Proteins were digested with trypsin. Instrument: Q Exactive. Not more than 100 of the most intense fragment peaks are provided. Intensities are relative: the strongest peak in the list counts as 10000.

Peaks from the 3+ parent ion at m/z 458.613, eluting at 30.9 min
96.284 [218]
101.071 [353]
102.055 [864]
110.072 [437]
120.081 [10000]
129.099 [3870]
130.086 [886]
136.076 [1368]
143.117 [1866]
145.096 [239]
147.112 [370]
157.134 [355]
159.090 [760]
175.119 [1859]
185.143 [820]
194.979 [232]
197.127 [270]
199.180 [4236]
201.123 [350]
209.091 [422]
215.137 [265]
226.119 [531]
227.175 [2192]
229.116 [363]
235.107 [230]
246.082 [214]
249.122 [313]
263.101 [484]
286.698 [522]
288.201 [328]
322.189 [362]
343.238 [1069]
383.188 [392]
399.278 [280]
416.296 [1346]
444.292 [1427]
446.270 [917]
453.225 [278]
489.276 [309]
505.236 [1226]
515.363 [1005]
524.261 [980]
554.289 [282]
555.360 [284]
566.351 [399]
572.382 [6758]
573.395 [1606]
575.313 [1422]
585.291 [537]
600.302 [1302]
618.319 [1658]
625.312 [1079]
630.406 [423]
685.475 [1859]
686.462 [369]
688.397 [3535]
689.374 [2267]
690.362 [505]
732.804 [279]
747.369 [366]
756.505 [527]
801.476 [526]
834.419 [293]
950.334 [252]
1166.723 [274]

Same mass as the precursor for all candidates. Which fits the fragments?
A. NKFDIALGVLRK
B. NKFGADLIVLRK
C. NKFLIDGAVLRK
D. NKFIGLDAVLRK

Option: A; peptide: NKFDIALGVLRK. Number of matched b and y ions: 13 for A, 5 for B, 5 for C and 5 for D.

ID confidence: 99%
Fragment ions:
120.08  F immonium
572.38  y5
689.37  b6
685.48  y6
618.32  b5
416.30  y3
505.24  b4
343.24  y6^2
515.36  y4
130.09  y1-NH3
226.12  b2-NH3
756.51  y7
286.70  y5^2
263.10  internal-FD
630.41  y11^2
566.35  y10^2
147.11  y1
229.12  internal-DI
201.12  internal-DI-CO
555.36  y5-NH3
399.28  y3-NH3
235.11  internal-FD-CO
Another precursor seems to contribute: ILLESAIR, charge 2, m/z 457.79; its peaks: y1 175.12, b2 227.18, y2 288.20, y4 446.27, y5 575.31, y6 688.40, y7 801.48